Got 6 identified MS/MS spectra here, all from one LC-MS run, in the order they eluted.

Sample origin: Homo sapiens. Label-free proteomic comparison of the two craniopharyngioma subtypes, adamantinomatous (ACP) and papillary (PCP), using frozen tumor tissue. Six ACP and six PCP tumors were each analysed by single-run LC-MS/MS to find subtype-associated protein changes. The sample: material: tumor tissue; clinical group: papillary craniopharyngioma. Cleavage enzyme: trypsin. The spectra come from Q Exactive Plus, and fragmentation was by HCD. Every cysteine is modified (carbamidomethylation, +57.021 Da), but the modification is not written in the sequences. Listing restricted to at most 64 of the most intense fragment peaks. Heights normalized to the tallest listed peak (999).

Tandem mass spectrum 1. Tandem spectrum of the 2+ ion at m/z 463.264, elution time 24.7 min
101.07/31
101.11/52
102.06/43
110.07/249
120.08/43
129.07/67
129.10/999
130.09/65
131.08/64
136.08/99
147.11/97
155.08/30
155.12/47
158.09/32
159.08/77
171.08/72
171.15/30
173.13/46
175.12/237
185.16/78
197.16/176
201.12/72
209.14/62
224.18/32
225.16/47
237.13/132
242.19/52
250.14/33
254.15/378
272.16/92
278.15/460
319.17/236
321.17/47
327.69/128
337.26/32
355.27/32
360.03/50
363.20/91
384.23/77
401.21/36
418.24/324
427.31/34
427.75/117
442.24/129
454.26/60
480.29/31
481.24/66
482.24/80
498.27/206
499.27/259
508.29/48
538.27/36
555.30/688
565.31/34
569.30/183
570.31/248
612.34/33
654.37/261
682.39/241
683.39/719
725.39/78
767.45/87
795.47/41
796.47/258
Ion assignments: H immonium (110.07); a2 (131.08); y1-NH3 (158.09); b2 (159.08); internal-SL-CO (173.13); y1 (175.12); internal-SL (201.12); internal-VH-CO (209.14); internal-VH (237.13); b3-H2O (254.15); b3 (272.16); y5²⁺ (278.15); y3 (319.17); y6²⁺ (327.69); y7²⁺ (384.23); y4-NH3 (401.21); y4 (418.24); y8²⁺ (427.75); a5 (480.29); b5 (508.29); y5-NH3 (538.27); y5 (555.30); y6 (654.37); y7 (767.45)
Leading candidate: ASLVHVGSR - probable, 90%; GTLRPPER - unlikely, 5%
Mods: none
Formula: C39H68N14O12
Precursor neutral mass: 924.513 Da
Residues the ladder does not order: G7-S8

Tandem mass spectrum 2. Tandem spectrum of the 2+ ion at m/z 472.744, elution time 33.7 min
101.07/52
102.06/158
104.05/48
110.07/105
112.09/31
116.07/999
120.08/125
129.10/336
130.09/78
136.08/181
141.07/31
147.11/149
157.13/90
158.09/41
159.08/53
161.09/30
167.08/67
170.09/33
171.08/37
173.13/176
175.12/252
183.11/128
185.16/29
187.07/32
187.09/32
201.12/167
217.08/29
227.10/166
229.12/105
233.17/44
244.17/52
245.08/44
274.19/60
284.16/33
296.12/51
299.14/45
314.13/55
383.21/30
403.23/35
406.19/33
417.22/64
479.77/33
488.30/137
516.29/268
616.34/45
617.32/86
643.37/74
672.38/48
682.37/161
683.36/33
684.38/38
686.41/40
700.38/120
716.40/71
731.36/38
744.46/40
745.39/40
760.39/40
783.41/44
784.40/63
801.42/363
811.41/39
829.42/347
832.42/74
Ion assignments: E immonium (102.06); R-NH3 immonium (112.09); y1 (116.07); Y immonium (136.08); y2-H2O (227.10); internal-VPS (284.16); y3-H2O (314.13); b3 (417.22); a4 (488.30); b4 (516.29); a6 (672.38); b6-H2O (682.37); b6 (700.38); a7 (801.42); b7-H2O (811.41); b7 (829.42)
Leading candidate: RPYVPSEP - probable, 95%
Mods: none
Formula: C43H65N11O13
Precursor neutral mass: 943.473 Da
Residues the ladder does not order: R1-Y3, P5-S6

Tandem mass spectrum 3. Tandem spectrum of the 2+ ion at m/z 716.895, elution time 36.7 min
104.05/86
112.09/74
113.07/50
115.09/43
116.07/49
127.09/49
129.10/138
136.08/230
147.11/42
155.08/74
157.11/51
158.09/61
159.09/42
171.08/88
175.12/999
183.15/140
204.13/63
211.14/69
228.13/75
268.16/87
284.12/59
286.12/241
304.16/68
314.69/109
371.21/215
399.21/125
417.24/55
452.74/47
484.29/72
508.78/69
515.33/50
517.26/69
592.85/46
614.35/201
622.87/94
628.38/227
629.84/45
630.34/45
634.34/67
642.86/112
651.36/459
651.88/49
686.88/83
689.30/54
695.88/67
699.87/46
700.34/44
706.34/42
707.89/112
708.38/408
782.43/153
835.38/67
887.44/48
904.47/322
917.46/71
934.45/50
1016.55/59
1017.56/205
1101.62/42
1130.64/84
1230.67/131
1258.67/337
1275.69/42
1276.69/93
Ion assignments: M immonium (104.05); R-NH3 immonium (112.09); internal-GP-CO (127.09); internal-GP (155.08); y1-H2O (157.11); y1-NH3 (158.09); y1 (175.12); internal-PL-CO (183.15); internal-PL (211.14); internal-IN (228.13); internal-GPL (268.16); b3 (286.12); y2 (304.16); a4 (371.21); b4 (399.21); y3 (417.24); y7-NH3²⁺ (452.74); b9²⁺ (508.78); y10-NH3²⁺ (614.35); y10²⁺ (622.87); b11²⁺ (629.84); b11²⁺+i (630.34); y11-NH3²⁺ (642.86); y5 (651.36); prec-H2O²⁺ (707.89); prec-NH3²⁺ (708.38); b7 (782.43); y7-NH3 (904.47); b9 (1016.55); y8-NH3 (1017.56); y9-NH3 (1130.64); a11 (1230.67); b11 (1258.67)
Leading candidate: MGPLINRPHLER - confident, 99%
Mods: none
Formula: C62H105N21O16S
Precursor neutral mass: 1431.775 Da
Residues the ladder does not order: M1-G2, I5-R7, P8-H9

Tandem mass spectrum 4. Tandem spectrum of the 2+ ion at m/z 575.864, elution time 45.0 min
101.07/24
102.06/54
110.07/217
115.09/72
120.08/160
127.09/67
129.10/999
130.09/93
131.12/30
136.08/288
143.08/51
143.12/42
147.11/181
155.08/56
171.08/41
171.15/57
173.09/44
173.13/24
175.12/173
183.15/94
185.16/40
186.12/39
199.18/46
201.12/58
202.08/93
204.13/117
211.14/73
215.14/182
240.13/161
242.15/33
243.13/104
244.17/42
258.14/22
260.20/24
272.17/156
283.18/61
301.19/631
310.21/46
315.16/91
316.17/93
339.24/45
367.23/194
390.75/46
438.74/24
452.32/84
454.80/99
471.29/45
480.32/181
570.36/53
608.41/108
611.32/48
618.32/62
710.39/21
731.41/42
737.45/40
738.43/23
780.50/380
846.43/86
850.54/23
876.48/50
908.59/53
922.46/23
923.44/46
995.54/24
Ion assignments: E immonium (102.06); y1-H2O (129.10); y1-NH3 (130.09); y1 (147.11); y2-H2O (186.12); y2 (204.13); a2 (215.14); b2 (243.13); y3-H2O (283.18); y3 (301.19); internal-PIV (310.21); internal-KPI (339.24); internal-PIVG (367.23); y8²⁺ (390.75); y9²⁺ (454.80); y5 (471.29); internal-PIVGI (480.32); y6 (570.36); b7 (737.45); y8 (780.50); b8 (850.54); y9 (908.59)
Leading candidate: LEKPIVGIPGK - confident, 99%
Mods: none
Formula: C54H95N13O14
Precursor neutral mass: 1149.713 Da
Residues the ladder does not order: L1-E2, P4-I5

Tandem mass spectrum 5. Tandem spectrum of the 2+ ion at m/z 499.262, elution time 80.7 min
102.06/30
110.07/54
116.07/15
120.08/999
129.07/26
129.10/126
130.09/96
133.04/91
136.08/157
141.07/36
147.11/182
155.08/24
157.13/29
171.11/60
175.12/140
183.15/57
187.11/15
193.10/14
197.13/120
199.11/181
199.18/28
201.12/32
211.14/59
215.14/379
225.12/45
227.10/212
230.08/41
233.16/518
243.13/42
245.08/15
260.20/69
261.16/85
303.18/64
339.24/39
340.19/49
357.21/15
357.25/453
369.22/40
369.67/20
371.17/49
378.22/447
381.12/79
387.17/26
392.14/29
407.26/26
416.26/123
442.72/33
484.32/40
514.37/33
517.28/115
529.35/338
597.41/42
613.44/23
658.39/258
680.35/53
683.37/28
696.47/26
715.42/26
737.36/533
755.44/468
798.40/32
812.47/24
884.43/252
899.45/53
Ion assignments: F immonium (120.08); y1-H2O (129.10); y1-NH3 (130.09); C(cam) immonium (133.04); Y immonium (136.08); y1 (147.11); internal-PL-CO (183.15); internal-PL (211.14); a2 (233.16); y2 (260.20); b2 (261.16); y3-H2O (339.24); y3 (357.25); internal-CPL (371.17); internal-GYC (381.12); y7²⁺ (442.72); y4 (517.28); y5 (680.35); y6 (737.36); y7 (884.43)
Leading candidate: LFGYCPLK - confident, 99%
Mods: only the fixed ones
Formula: C48H72N10O11S
Precursor neutral mass: 996.509 Da
Residues the ladder does not order: none
Likely interfering peptide: ELPELLQR, 2+, precursor 499.29. Ions: y1 (175.12); b2 (243.13); y2 (303.18); b3 (340.19); y3 (416.26); y4 (529.35); y5 (658.39); y6 (755.44)

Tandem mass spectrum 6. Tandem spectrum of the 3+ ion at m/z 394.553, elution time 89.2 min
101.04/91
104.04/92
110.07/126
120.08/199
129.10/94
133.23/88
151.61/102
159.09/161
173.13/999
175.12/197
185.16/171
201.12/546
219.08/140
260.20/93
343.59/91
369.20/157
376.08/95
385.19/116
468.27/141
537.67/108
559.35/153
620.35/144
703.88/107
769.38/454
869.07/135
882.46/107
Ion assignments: H immonium (110.07); W immonium (159.09); a2 (173.13); y1 (175.12); b2 (201.12); y3 (369.20); y6²⁺ (385.19); y4 (468.27); y6 (769.38); y7 (882.46)
Leading candidate: SLVLDWVHGR - confident, 99%
Mods: none
Formula: C54H84N16O14
Precursor neutral mass: 1180.637 Da
Residues the ladder does not order: S1-L2, D5-W6, H8-G9